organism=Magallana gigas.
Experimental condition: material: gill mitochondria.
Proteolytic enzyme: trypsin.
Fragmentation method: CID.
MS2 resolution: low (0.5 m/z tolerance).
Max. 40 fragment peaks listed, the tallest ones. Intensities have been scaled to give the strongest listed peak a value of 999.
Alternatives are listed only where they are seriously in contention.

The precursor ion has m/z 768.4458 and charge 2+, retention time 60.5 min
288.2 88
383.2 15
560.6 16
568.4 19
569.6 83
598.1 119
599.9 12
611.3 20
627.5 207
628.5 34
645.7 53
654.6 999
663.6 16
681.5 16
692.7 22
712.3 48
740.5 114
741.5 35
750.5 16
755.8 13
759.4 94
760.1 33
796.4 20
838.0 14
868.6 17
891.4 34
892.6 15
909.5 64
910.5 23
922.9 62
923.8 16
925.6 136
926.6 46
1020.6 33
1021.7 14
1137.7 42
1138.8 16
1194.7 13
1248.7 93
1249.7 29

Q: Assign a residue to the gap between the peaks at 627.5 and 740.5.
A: Delta = 113.0; match: leucine or isoleucine (L/I) (residue mass 113.1).

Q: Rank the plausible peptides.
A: IDLGPDGKLPLEIR, confident

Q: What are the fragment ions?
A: 288.2 = y2, 569.6 = y10++, 598.1 = y11++, 611.3 = b6, 627.5 = y5, 628.5 = y5 isotope, 654.6 = y12++, 740.5 = y6, 741.5 = y6 isotope, 759.4 = parent-H2O++, 796.4 = b8, 891.4 = b9-H2O, 909.5 = b9, 910.5 = b9 isotope, 925.6 = y8, 926.6 = y8 isotope, 1137.7 = y10, 1138.8 = y10 isotope, 1248.7 = b12, 1249.7 = b12 isotope

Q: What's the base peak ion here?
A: Identity of m/z 654.6: y12++ - the last 12 residues (LGPDGKLPLEIR), charge 2+.